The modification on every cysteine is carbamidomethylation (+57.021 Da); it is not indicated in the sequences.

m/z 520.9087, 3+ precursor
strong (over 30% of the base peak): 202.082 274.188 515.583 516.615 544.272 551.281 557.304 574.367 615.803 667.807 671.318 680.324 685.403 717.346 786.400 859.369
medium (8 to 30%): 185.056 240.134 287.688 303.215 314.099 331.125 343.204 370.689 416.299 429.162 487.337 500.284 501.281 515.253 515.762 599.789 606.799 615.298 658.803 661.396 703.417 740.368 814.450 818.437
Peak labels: 274.188 -> y2 +VR, 500.284 -> y4 +PE, 557.304 -> y5 +G, 685.403 -> y6 +K, 343.204 -> y6++, 814.450 -> y7 +E, 515.762 -> y9++ +SE, 544.272 -> y10++ +G, 615.803 -> y11++ +E[Methyl], 680.324 -> y12++ +E, 202.082 -> b2 +SN, 331.125 -> b3 +E, 606.799 -> y11-H2O++, 671.318 -> y12-H2O++, 185.056 -> b2-NH3, 314.099 -> b3-NH3
Matches:
  SNEE[Methyl]GSEEKGPEVR (80%)
  SNEEGSE[Methyl]EKGPEVR (10%)
Protein match: 14-3-3 protein sigma (SFN, P31947) | Residues: 69-82 | Protein's organism: Homo sapiens

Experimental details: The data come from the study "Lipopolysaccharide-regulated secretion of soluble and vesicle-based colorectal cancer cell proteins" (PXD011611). Species of origin: Homo sapiens. Experimental condition: health: colorectal cancer. Digestion enzyme: trypsin. Instrument used: Q Exactive. Fragmentation used: HCD.